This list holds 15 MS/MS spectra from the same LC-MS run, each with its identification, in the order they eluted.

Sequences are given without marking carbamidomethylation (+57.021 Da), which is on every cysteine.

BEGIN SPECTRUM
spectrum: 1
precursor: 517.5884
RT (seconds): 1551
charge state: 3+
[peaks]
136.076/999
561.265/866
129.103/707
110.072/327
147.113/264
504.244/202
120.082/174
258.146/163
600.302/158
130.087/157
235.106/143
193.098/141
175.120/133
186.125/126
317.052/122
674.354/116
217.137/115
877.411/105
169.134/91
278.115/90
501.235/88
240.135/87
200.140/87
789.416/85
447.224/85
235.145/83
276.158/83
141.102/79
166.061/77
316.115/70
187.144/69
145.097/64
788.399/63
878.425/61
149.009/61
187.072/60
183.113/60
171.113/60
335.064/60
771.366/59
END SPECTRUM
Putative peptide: GKEGEVYNIGGGNEK
Confidence in the match: confident
Modifications: none; Theoretical neutral mass: 1549.7372 Da; Error: +3.9 ppm; Cleavages seen: 10 of 14
Peak identities: 147.113 (y1 +K); 276.158 (y2 +E); 447.224 (y4 +GN); 504.244 (y5 +G); 561.265 (y6 +G); 674.354 (y7 +I); 788.399 (y8 +N); 186.125 (b2 +GK); 501.235 (b5 +EGE); 600.302 (b6 +V); 877.411 (b8 +YN); 129.103 (y1-H2O); 130.087 (y1-NH3); 258.146 (y2-H2O); 771.366 (y8-NH3); 171.113 (int(IG)); 187.072 (int(EG)); 278.115 (int(YN)); 316.115 (int(EGE)); 136.076 (Imm-Y)

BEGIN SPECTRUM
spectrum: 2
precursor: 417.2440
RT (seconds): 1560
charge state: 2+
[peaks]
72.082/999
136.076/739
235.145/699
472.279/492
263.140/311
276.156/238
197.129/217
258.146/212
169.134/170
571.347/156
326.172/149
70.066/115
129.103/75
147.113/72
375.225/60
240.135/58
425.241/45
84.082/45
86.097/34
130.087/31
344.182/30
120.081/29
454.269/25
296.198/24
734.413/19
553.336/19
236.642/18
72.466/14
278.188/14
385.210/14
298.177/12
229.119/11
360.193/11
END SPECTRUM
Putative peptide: VYVPVEK
Confidence in the match: confident
Modifications: none; Theoretical neutral mass: 832.4695 Da; Error: +4.8 ppm; Cleavages seen: 6 of 6
Peak identities: 147.113 (y1 +K); 276.156 (y2 +E); 375.225 (y3 +V); 472.279 (y4 +P); 236.642 (y4^2); 571.347 (y5 +V); 734.413 (y6 +Y); 263.140 (b2 +VY); 129.103 (y1-H2O); 130.087 (y1-NH3); 258.146 (y2-H2O); 454.269 (y4-H2O); 553.336 (y5-H2O); 235.145 (a2); 169.134 (int(VP-CO)); 197.129 (int(VP)); 229.119 (int(VE)); 296.198 (int(VPV)); 326.172 (int(PVE)); 360.193 (int(YVP)); 425.241 (int(VPVE)); 70.066 (Imm-P); 72.082 (Imm-V); 84.082 (Imm-K-NH3); 136.076 (Imm-Y)

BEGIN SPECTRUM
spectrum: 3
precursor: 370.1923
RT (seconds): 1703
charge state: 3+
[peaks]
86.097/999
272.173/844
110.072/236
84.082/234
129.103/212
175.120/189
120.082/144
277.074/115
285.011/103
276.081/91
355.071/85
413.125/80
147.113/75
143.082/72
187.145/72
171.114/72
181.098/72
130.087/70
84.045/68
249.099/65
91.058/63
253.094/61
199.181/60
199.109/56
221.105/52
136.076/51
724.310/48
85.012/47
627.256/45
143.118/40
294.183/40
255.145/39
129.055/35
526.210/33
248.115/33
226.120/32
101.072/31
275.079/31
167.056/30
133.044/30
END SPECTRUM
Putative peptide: IPTLCHDPR
Confidence in the match: fairly confident
Modifications: only the fixed ones; Theoretical neutral mass: 1107.5495 Da; Error: +5.0 ppm; Cleavages seen: 2 of 8
Peak identities: 175.120 (y1 +R); 272.173 (y2 +P); 255.145 (y2-NH3); 294.183 (b3-H2O); 171.114 (int(PT-CO)); 181.098 (int(PT-H2O)); 199.109 (int(PT)); 253.094 (int(HD)); 413.125 (int(CHD)); 526.210 (int(LCHD)); 724.310 (int(PTLCHD)); 86.097 (Imm-L/I); 110.072 (Imm-H); 133.044 (Imm-C(cam))

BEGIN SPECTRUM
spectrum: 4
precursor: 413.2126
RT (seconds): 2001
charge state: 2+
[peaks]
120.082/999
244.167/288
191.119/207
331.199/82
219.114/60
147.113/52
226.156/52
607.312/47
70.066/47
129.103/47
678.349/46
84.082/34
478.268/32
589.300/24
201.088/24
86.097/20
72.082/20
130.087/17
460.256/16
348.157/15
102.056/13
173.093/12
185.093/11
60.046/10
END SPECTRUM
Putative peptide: FAEFSPK
Confidence in the match: confident
Modifications: none; Theoretical neutral mass: 824.4069 Da; Error: +4.6 ppm; Cleavages seen: 6 of 6
Peak identities: 147.113 (y1 +K); 244.167 (y2 +P); 331.199 (y3 +S); 478.268 (y4 +F); 607.312 (y5 +E); 678.349 (y6 +A); 219.114 (b2 +FA); 348.157 (b3 +E); 129.103 (y1-H2O); 130.087 (y1-NH3); 226.156 (y2-H2O); 460.256 (y4-H2O); 589.300 (y5-H2O); 191.119 (a2); 173.093 (int(AE-CO)); 185.093 (int(SP)); 201.088 (int(AE)); 60.046 (Imm-S); 70.066 (Imm-P); 84.082 (Imm-K-NH3); 102.056 (Imm-E); 120.082 (Imm-F)

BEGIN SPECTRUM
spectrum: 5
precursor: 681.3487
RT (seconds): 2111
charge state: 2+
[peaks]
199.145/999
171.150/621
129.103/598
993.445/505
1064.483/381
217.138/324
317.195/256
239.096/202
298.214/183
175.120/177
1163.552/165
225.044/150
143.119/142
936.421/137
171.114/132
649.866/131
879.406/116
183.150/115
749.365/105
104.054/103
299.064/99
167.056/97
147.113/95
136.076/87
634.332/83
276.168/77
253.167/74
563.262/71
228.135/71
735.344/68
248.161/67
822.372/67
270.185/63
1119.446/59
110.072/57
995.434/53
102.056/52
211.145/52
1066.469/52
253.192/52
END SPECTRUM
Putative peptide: VVVAGGGSTAMDAAR
Confidence in the match: confident
Modifications: none; Theoretical neutral mass: 1360.6769 Da; Error: +4.4 ppm; Cleavages seen: 9 of 14
Peak identities: 175.120 (y1 +R); 317.195 (y3 +AA); 563.262 (y5 +MD); 735.344 (y7 +TA); 879.406 (y9 +GS); 936.421 (y10 +G); 993.445 (y11 +G); 1064.483 (y12 +A); 1163.552 (y13 +V); 199.145 (b2 +VV); 298.214 (b3 +V); 171.150 (a2); 143.119 (int(VA-CO)); 171.114 (int(VA)); 228.135 (int(VAG)); 104.054 (Imm-M)

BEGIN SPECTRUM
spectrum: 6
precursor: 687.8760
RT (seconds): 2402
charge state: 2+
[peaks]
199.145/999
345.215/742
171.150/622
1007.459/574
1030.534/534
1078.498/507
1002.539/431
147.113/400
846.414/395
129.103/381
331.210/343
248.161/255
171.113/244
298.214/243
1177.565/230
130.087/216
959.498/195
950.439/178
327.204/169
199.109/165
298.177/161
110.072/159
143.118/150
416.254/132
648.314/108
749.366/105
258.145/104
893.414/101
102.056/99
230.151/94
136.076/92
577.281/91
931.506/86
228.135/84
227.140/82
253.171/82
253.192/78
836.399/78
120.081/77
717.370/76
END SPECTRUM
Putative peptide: IRDFNAELAPTK
Confidence in the match: confident
Modifications: none; Theoretical neutral mass: 1373.7303 Da; Error: +5.2 ppm; Cleavages seen: 6 of 11
Peak identities: 147.113 (y1 +K); 248.161 (y2 +T); 345.215 (y3 +P); 416.254 (y4 +A); 717.370 (b6); 846.414 (b7 +E); 959.498 (b8 +L); 1030.534 (b9 +A); 129.103 (y1-H2O); 130.087 (y1-NH3); 230.151 (y2-H2O); 327.204 (y3-H2O); 931.506 (a8); 1002.539 (a9); 102.056 (Imm-E); 120.081 (Imm-F)

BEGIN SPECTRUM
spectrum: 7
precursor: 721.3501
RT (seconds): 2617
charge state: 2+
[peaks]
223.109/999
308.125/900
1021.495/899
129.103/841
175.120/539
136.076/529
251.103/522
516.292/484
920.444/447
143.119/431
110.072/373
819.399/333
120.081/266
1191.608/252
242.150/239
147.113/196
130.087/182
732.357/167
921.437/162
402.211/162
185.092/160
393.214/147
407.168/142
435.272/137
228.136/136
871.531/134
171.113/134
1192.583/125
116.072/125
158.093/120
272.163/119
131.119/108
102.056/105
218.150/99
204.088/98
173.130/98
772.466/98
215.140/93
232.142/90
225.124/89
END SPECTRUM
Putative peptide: SYGITTSTDNINR
Confidence in the match: confident
Modifications: none; Theoretical neutral mass: 1440.6845 Da; Error: +0.8 ppm; Cleavages seen: 7 of 12
Peak identities: 175.120 (y1 +R); 516.292 (y4 +NIN); 819.399 (y7 +STD); 920.444 (y8 +T); 1021.495 (y9 +T); 1191.608 (y11 +GI); 251.103 (b2 +SY); 308.125 (b3 +G); 158.093 (y1-NH3); 223.109 (a2); 143.119 (int(GI-CO)); 171.113 (int(GI)); 215.140 (int(IT)); 228.136 (int(NI)); 272.163 (int(GIT)); 136.076 (Imm-Y)

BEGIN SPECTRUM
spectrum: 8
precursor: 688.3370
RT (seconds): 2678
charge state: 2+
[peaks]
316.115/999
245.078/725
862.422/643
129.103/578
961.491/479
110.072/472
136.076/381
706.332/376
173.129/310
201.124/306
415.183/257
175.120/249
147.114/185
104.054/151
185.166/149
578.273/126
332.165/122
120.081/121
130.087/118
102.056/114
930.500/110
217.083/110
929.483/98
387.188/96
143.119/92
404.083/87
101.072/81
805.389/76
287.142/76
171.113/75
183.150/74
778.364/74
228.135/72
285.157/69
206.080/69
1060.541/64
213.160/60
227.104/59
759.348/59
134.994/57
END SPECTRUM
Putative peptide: DEAVVGVGAGQMSR
Confidence in the match: confident
Modifications: none; Theoretical neutral mass: 1374.6562 Da; Error: +2.4 ppm; Cleavages seen: 7 of 13
Peak identities: 175.120 (y1 +R); 578.273 (y5); 706.332 (y7 +GA); 862.422 (y9 +GV); 961.491 (y10 +V); 245.078 (b2 +DE); 316.115 (b3 +A); 415.183 (b4 +V); 217.083 (a2); 387.188 (a4); 143.119 (int(AV-CO)); 171.113 (int(AV)); 228.135 (int(VGA)); 285.157 (int(GVGA)); 101.072 (Imm-Q); 102.056 (Imm-E); 104.054 (Imm-M)

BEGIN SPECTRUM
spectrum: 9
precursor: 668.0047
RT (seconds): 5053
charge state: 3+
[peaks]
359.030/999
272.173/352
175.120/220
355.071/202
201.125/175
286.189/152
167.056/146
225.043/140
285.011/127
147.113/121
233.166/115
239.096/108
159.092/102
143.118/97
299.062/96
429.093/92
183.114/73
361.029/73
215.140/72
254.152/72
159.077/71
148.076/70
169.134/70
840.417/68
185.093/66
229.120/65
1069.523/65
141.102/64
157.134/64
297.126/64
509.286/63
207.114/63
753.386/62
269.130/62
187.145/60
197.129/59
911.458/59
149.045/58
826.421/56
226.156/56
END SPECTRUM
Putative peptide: ASLQADSFISAASFQETTK
Confidence in the match: fairly confident
Modifications: none; Theoretical neutral mass: 2000.9691 Da; Error: +11.6 ppm; Cleavages seen: 6 of 18
Peak identities: 147.113 (y1 +K); 753.386 (y6); 840.417 (y7 +S); 911.458 (y8 +A); 1069.523 (y10 +SA); 159.077 (b2 +AS); 254.152 (b3-H2O)

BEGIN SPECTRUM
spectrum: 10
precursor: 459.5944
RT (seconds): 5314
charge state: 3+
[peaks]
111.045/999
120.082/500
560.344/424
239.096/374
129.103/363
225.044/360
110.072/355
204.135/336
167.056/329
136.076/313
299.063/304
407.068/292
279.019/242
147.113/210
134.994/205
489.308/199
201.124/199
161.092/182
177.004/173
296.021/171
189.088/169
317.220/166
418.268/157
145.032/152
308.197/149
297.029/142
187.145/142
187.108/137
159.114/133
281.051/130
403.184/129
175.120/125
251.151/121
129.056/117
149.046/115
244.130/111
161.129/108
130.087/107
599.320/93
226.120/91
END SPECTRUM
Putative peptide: TSVDLSTIAATLGK
Confidence in the match: confident
Modifications: none; Theoretical neutral mass: 1375.7559 Da; Error: +4.0 ppm; Cleavages seen: 8 of 13
Peak identities: 147.113 (y1 +K); 204.135 (y2 +G); 317.220 (y3 +L); 159.114 (y3^2); 418.268 (y4 +T); 489.308 (y5 +A); 560.344 (y6 +A); 189.088 (b2 +TS); 403.184 (b4 +VD); 129.103 (y1-H2O); 130.087 (y1-NH3); 187.108 (y2-NH3); 201.124 (y4-NH3^2); 161.092 (a2); 226.120 (int(AAT-H2O)); 244.130 (int(AAT))

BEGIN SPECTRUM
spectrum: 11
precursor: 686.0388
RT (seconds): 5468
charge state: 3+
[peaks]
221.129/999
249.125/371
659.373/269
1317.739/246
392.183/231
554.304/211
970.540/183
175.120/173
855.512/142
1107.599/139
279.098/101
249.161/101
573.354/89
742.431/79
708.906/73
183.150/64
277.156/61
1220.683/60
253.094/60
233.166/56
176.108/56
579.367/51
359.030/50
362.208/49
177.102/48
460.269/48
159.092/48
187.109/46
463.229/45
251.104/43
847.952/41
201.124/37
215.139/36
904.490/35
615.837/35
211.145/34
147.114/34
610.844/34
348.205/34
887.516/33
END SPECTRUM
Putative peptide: TFLYDVPLHDLYYLKR
Confidence in the match: confident
Modifications: none; Theoretical neutral mass: 2055.0829 Da; Error: +5.6 ppm; Cleavages seen: 11 of 15
Peak identities: 175.120 (y1 +R); 579.367 (y4 +YLK); 742.431 (y5 +Y); 855.512 (y6 +L); 970.540 (y7 +D); 1107.599 (y8 +H); 554.304 (y8^2); 1220.683 (y9 +L); 610.844 (y9^2); 1317.739 (y10 +P); 659.373 (y10^2); 708.906 (y11^2 +V); 847.952 (y13^2 +YD); 904.490 (y14^2 +L); 249.125 (b2 +TF); 362.208 (b3 +L); 221.129 (a2); 183.150 (int(PL-CO)); 211.145 (int(PL)); 249.161 (int(LY-CO)); 251.104 (int(YD-CO)); 253.094 (int(HD)); 277.156 (int(LY)); 279.098 (int(YD)); 348.205 (int(PLH)); 392.183 (int(LYD)); 463.229 (int(PLHD))

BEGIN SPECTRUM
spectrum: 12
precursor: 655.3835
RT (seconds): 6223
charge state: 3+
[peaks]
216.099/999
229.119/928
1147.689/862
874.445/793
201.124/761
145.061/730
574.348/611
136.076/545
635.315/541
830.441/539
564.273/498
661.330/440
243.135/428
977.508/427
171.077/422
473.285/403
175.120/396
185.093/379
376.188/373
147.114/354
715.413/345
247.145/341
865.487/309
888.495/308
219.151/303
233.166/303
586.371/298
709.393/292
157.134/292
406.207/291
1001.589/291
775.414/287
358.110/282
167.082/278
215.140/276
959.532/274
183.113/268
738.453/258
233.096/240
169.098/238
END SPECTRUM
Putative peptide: SGAIEVFLPALQHLDLLK
Confidence in the match: fairly confident
Modifications: none; Theoretical neutral mass: 1963.1142 Da; Error: +7.3 ppm; Cleavages seen: 5 of 17
Peak identities: 147.114 (y1 +K); 738.453 (y6); 1147.689 (y10); 574.348 (y10^2); 145.061 (b2 +SG); 216.099 (b3 +A); 376.188 (int(EVF))

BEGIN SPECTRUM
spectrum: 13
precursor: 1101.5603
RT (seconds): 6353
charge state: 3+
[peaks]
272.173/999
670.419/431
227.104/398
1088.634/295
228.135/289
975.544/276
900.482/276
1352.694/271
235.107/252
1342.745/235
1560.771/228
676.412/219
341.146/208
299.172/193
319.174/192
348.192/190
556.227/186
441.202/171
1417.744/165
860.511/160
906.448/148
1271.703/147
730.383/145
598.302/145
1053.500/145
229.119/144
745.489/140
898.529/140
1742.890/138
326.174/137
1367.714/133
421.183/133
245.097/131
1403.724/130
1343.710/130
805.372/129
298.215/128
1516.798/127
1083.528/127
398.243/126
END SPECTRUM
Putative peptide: INAATGDIKFDDLADPEVDDVLDDLGTLTLK
Confidence in the match: fairly confident
Modifications: none; Theoretical neutral mass: 3301.6453 Da; Error: +4.2 ppm; Cleavages seen: 9 of 30
Peak identities: 745.489 (y7); 860.511 (y8 +D); 975.544 (y9 +D); 1088.634 (y10 +L); 1417.744 (y13 +DDV); 1516.798 (y14 +V); 1742.890 (y16 +PE); 228.135 (b2 +IN); 299.172 (b3 +A); 1560.771 (b15); 326.174 (int(PEV)); 441.202 (int(DPEV)); 556.227 (int(PEVDD))

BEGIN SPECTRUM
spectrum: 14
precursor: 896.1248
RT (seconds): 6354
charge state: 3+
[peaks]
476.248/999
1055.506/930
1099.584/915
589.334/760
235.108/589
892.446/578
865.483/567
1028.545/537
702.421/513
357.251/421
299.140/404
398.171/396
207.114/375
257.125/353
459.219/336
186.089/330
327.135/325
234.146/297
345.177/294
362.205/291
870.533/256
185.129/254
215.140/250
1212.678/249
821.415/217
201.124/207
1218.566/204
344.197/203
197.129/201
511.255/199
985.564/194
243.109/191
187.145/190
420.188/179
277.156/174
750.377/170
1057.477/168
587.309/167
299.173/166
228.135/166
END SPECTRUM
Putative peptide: ITDKESFAYYAGQIAYYLLNQSK
Confidence in the match: confident
Modifications: none; Theoretical neutral mass: 2685.3326 Da; Error: +7.4 ppm; Cleavages seen: 15 of 22
Peak identities: 234.146 (y2 +SK); 362.205 (y3 +Q); 476.248 (y4 +N); 589.334 (y5 +L); 702.421 (y6 +L); 865.483 (y7 +Y); 1028.545 (y8 +Y); 1099.584 (y9 +A); 1212.678 (y10 +I); 215.140 (b2 +IT); 587.309 (b5 +DKE); 821.415 (b7 +SF); 892.446 (b8 +A); 1055.506 (b9 +Y); 1218.566 (b10 +Y); 344.197 (y3-H2O); 345.177 (y3-NH3); 459.219 (y4-NH3); 197.129 (b2-H2O); 187.145 (a2); 185.129 (int(IA)); 186.089 (int(GQ)); 207.114 (int(SF-CO)); 228.135 (int(LN)); 235.108 (int(SF)); 243.109 (int(NQ)); 257.125 (int(AGQ)); 277.156 (int(YL)); 299.140 (int(YY-CO)); 299.173 (int(GQI)); 327.135 (int(YY)); 398.171 (int(AYY)); 420.188 (int(YAGQ)); 511.255 (int(IAYY))

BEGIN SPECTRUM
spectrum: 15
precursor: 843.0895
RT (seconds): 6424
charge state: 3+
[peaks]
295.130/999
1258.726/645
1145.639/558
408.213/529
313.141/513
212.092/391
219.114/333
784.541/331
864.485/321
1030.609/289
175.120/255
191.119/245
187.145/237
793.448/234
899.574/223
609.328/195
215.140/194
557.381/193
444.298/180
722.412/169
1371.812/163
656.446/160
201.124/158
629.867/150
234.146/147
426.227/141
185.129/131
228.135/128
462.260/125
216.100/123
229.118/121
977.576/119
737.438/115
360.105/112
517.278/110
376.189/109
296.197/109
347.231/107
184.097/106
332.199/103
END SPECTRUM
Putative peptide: AFLNAMDEDINTSGAIAALFDLSK
Confidence in the match: fairly confident
Modifications: none; Theoretical neutral mass: 2526.2312 Da; Error: +6.1 ppm; Cleavages seen: 11 of 23
Peak identities: 234.146 (y2 +SK); 347.231 (y3 +L); 462.260 (y4 +D); 609.328 (y5 +F); 722.412 (y6 +L); 793.448 (y7 +A); 864.485 (y8 +A); 977.576 (y9 +I); 219.114 (b2 +AF); 332.199 (b3 +L); 517.278 (b5 +NA); 1030.609 (y10-H2O); 191.119 (a2); 216.100 (int(SGA)); 360.105 (int(DED)); 376.189 (int(LFD))

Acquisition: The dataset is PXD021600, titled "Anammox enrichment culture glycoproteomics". Species listed for the study: Candidatus Kuenenia stuttgartensis and Candidatus Brocadia sapporoensis. Recorded for this sample: material: enrichment culture biomass. The digestion used trypsin. Instrument used: Q Exactive. Fragmentation used: HCD.